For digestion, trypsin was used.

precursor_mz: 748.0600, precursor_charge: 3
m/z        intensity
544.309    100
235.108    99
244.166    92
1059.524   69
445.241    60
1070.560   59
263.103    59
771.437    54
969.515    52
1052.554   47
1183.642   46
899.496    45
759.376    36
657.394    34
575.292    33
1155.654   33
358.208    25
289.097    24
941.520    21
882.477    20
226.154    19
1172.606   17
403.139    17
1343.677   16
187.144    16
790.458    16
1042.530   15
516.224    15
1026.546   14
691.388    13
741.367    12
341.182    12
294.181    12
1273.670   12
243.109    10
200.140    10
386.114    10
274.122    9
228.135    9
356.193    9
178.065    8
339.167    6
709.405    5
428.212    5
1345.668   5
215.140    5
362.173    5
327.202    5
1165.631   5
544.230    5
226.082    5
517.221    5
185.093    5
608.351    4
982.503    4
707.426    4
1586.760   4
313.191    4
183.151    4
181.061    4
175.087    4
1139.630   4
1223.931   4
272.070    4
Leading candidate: DFVGRPSPLTLC(cam)QNIVSNPK [near certain]
Precursor error: +0.3 ppm
Bond coverage: 14 of 19
Organism: Helicobacter pylori
Measured neutral mass: 2241.158 Da
Order taken from the database: D1-F2, G4-R5, P6-S7, P8-L9, P19-K20
Fragment assignments: {"185.093": "internal PS", "187.144": "internal LT-CO", "200.140": "internal NI-CO", "215.140": "internal LT", "226.154": "y2-H2O", "228.135": "internal NI", "235.108": "a2", "243.109": "internal QN", "244.166": "y2", "263.103": "b2", "274.122": "internal LC(cam)", "289.097": "internal C(cam)Q", "327.202": "internal NIV", "341.182": "y3-NH3", "356.193": "internal QNI", "358.208": "y3", "362.173": "b3", "403.139": "internal C(cam)QN", "428.212": "y4-NH3", "445.241": "y4", "516.224": "internal LC(cam)QN", "544.309": "y5", "575.292": "b5", "657.394": "y6", "741.367": "b7-H2O", "759.376": "b7", "771.437": "y7", "899.496": "y8", "941.520": "a9", "969.515": "b9", "1052.554": "b10-H2O", "1059.524": "y9", "1070.560": "b10", "1155.654": "a11", "1165.631": "b11-H2O", "1172.606": "y10", "1183.642": "b11", "1343.677": "b12"}